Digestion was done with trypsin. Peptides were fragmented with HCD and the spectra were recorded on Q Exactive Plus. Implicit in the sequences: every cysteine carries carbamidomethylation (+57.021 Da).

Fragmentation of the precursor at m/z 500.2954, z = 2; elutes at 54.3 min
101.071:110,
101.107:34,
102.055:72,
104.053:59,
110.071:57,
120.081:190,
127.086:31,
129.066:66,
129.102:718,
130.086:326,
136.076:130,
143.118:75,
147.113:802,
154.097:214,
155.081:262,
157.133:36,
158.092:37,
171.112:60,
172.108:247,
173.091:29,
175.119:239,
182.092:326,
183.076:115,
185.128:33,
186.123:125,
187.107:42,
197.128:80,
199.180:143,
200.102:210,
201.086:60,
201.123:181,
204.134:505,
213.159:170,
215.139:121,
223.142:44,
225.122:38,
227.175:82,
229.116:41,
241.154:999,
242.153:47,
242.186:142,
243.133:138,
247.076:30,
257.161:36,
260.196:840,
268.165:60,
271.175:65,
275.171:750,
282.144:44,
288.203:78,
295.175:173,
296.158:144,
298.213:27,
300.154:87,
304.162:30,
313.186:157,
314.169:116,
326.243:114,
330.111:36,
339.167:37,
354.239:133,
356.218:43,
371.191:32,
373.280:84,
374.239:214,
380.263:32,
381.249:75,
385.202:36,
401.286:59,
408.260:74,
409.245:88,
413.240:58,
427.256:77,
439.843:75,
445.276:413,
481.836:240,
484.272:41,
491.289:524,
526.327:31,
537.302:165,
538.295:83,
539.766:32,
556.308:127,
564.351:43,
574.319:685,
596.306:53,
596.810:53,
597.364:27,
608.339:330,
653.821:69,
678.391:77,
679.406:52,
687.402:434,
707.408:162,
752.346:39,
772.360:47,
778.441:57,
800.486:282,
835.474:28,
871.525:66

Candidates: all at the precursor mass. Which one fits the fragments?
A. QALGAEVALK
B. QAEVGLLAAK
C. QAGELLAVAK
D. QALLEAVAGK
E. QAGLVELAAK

Option D. Ion matches (b and y): 7 for A, 4 for B, 4 for C, 12 for D and 4 for E.

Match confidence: firm, 99%
Peak annotations: 147.113 -> y1, 275.171 -> y3, 129.102 -> y1-H2O, 574.319 -> y6, 491.289 -> p-H2O++, 204.134 -> y2, 687.402 -> y7, 445.276 -> y5, 608.339 -> b6-H2O, 130.086 -> y1-NH3, 182.092 -> b2-H2O, 800.486 -> y8, 172.108 -> a2, 374.239 -> y4, 200.102 -> b2, 295.175 -> b3-H2O, 537.302 -> b5-H2O, 707.408 -> b7-H2O, 313.186 -> b3, 296.158 -> b3-NH3, 199.180 -> internal-LL-CO, 243.133 -> internal-LE, 556.308 -> y6-H2O, 186.123 -> y2-H2O, 215.139 -> internal-LE-CO, 314.169 -> internal-LEA, 183.076 -> b2-NH3, 101.071 -> a1, 409.245 -> b4-NH3, 300.154 -> internal-EAV, 227.175 -> internal-LL, 427.256 -> y9-H2O++, 143.118 -> internal-AV-CO, 408.260 -> b4-H2O, 102.055 -> immonium E, 129.066 -> internal-AG, 871.525 -> y9, 201.086 -> internal-EA, 171.112 -> internal-AV, 413.240 -> internal-LEAV, 778.441 -> b8-H2O, 223.142 -> y5++, 282.144 -> internal-EAV-H2O, 356.218 -> internal-LLE, 187.107 -> y2-NH3, 225.122 -> internal-LE-H2O, 257.161 -> y3-H2O, 157.133 -> internal-AL-CO, 101.107 -> immonium K, 185.128 -> internal-AL, 371.191 -> internal-EAVA, 173.091 -> internal-EA-CO, 298.213 -> internal-ALL